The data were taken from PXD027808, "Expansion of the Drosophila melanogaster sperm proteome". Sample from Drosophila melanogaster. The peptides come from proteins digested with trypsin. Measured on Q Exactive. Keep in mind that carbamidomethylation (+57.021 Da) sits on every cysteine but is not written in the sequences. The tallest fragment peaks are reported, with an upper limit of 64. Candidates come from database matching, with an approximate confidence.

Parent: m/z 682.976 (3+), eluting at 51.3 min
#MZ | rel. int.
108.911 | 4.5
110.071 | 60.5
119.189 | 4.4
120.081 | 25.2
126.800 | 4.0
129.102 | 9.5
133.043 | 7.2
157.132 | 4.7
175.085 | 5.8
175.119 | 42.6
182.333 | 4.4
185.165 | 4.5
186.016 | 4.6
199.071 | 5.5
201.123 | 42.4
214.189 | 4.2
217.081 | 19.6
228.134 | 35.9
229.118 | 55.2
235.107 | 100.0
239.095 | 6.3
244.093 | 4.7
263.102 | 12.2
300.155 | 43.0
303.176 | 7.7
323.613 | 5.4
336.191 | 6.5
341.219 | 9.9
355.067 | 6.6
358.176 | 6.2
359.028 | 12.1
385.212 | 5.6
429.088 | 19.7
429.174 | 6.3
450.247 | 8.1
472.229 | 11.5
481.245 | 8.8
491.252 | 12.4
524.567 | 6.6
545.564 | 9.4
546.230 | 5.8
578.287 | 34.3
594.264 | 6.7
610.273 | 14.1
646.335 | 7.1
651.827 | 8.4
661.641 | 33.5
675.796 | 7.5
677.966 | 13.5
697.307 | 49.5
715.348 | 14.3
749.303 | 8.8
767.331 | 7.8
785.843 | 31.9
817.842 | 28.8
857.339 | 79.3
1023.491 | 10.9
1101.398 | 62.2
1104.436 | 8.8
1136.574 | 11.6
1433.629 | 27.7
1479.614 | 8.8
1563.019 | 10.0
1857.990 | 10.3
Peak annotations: 110.071 -> H immonium | 175.119 -> y1 | 201.123 -> a2 | 229.118 -> b2 | 300.155 -> b3 | 358.176 -> y6^2 | 472.229 -> y8^2 | 491.252 -> y4 | 578.287 -> y5 | 594.264 -> y10^2 | 661.641 -> p-CH4SO^3 | 675.796 -> y11^2 | 715.348 -> y6 | 749.303 -> y12^2 | 785.843 -> y13-CH4SO^2 | 817.842 -> y13^2 | 1433.629 -> y12-CH4SO | 1479.614 -> y12-H2O
Likeliest peptide: DLAIHM(+15.99)YDEIDHSTTNR (99%)
Mods: oxidation on M6; Molecular formula: C85H131N25O32S; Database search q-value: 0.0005; Source protein: GH18077p (Dmel\CG6614, Q9VKG0); Stretches of unproven order: D1-L2, D8-E9, I10-D11, T14-N16